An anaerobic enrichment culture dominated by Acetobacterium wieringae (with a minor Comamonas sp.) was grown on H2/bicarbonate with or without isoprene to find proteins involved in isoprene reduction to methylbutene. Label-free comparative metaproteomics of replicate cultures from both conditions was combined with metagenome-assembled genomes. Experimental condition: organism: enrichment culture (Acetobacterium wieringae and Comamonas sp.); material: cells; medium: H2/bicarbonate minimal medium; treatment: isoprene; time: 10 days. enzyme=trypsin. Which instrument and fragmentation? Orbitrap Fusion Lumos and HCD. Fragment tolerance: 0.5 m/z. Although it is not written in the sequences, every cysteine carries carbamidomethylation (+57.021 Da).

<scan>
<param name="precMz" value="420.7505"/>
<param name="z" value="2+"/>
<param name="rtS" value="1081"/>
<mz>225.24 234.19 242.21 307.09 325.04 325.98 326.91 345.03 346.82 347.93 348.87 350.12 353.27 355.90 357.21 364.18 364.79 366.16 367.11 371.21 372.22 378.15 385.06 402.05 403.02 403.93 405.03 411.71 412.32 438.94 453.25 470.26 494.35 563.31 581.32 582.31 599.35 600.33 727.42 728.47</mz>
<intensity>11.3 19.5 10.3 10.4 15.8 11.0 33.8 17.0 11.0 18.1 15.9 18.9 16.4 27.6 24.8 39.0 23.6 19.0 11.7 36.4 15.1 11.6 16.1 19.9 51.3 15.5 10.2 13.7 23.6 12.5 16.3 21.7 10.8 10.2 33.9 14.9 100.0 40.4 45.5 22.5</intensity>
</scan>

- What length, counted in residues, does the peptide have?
  7 amino acid residues.

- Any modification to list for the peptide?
  No reportable modification.

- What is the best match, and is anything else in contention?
  LKEVHSK, fairly confident, 95%

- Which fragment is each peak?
  b2-NH3+ at 225.24; y2+ at 234.19; b2+ at 242.21; b3-H2O+ or y3-H2O+ at 353.27; y6++ at 364.18; y3+ or b3+ at 371.21; prec-H2O++ at 411.71; b4-NH3+ or y4-NH3+ at 453.25; y4+ or b4+ at 470.26; y5+ at 599.35; y5+ 13C at 600.33; y6+ at 727.42; y6+ 13C at 728.47

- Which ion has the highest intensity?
  The annotation at m/z 599.35 is y5+, which stands for the last 5 residues (EVHSK), charge 1+.